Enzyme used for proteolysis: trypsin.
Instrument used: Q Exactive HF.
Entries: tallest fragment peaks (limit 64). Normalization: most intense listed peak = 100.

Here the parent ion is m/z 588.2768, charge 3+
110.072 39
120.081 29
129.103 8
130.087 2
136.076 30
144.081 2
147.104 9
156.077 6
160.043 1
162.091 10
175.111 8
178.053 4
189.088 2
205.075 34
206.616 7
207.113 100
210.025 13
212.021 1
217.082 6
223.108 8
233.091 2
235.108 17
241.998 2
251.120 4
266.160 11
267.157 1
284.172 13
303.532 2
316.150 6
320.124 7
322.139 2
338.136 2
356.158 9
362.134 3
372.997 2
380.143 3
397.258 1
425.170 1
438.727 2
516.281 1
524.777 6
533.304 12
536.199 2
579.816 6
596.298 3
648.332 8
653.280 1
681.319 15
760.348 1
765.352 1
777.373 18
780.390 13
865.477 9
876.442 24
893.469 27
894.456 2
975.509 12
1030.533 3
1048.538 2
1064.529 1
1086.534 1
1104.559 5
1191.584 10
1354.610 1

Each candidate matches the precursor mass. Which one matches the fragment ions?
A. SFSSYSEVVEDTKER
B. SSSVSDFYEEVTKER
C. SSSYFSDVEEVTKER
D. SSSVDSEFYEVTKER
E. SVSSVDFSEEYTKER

Selected: A, SFSSYSEVVEDTKER.

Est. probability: 99%
Peak assignments:
120.08  immonium F
136.08  immonium Y
189.09  internal SE-CO
207.11  a(2)
217.08  internal SE
235.11  b(2)
267.16  y(4)++
316.15  internal SEV
320.12  internal SSY-H2O
322.14  b(3)
338.14  internal SSY
362.13  internal YSE-H2O
380.14  internal YSE
425.17  internal SSYS
438.73  y(7)++
516.28  y(4)-NH3
533.30  y(4)
596.30  y(10)++
648.33  y(5)
760.35  y(6)-NH3
777.37  y(6)
876.44  y(7)
975.51  y(8)
1086.53  y(9)-H2O
1104.56  y(9)
1191.58  y(10)